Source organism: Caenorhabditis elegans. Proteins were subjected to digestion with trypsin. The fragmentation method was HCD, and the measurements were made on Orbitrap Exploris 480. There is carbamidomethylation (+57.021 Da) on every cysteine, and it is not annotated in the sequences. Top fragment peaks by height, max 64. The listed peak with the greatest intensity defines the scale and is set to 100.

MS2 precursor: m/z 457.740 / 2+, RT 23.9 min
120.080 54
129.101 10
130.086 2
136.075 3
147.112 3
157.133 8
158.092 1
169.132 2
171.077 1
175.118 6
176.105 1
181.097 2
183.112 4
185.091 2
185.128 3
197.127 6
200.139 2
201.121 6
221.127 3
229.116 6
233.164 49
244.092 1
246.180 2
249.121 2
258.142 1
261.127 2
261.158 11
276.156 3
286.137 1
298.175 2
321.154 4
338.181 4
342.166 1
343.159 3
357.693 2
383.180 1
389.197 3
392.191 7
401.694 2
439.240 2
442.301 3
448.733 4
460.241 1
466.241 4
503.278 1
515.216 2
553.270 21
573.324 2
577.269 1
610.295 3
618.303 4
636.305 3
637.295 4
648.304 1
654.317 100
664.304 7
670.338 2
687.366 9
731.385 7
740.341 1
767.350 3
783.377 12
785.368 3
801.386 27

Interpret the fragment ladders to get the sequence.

From precursor m/z 457.740 and charge 2+, the neutral mass comes to 913.465 Da.

y ions in order from the C-terminus, measured from water plus a proton (19.018):
y1 175.118: +156.100 = R
y2 338.181: +163.063 = Y
y3 466.241: +128.060 = Q
y4 553.270: +87.029 = S
y5 654.317: +101.047 = T
y6 801.386: +147.069 = F
Intact peptide (MH+) less the final y ion: 113.09 = L/I

The peptide comes out as LFTSQYR, calculated mass 913.466 Da. Caveat: nothing in these steps tells L from I.

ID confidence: very strong, 99%
Fragment ions: 654.317 = y5 | 120.080 = F immonium | 233.164 = a2 | 801.386 = y6 | 553.270 = y4 | 783.377 = y6-H2O | 261.158 = b2 | 392.191 = y6-H2O++ | 175.118 = y1 | 466.241 = y3 | 321.154 = y2-NH3 | 448.733 = parent-H2O++ | 338.181 = y2 | 637.295 = y5-NH3 | 136.075 = Y immonium | 636.305 = y5-H2O | 221.127 = int. FT-CO | 249.121 = int. FT | 158.092 = y1-NH3